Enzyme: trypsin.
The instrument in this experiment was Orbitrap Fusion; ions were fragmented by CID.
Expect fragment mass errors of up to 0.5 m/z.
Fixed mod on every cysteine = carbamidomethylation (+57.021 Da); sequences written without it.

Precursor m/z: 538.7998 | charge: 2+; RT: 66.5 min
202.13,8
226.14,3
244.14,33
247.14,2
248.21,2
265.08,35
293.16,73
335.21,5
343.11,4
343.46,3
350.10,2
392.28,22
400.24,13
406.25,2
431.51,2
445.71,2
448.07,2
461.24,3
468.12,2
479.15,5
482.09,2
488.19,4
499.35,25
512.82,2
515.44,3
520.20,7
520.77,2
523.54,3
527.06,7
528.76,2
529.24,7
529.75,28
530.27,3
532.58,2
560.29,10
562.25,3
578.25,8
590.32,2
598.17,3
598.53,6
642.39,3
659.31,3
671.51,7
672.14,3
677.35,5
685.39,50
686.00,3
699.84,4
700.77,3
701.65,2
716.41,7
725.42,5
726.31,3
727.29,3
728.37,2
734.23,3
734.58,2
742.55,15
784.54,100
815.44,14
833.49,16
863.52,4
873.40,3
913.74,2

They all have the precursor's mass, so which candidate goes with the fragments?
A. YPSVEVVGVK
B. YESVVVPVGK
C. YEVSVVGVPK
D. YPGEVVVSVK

Result: C, YEVSVVGVPK. b and y ions that find a matching peak: 1 for A, 11 for B, 15 for C and 1 for D.

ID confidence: 0.99
Peak labels:
784.54 y8
293.16 b2
685.39 y7
265.08 a2
244.14 y2
529.75 prec-H2O^2
499.35 y5
392.28 b3
833.49 b8
815.44 b8-H2O
400.24 y4
560.29 b5-H2O
578.25 b5
716.41 b7-H2O
677.35 b6
479.15 b4
461.24 b4-H2O
659.31 b6-H2O
226.14 y2-H2O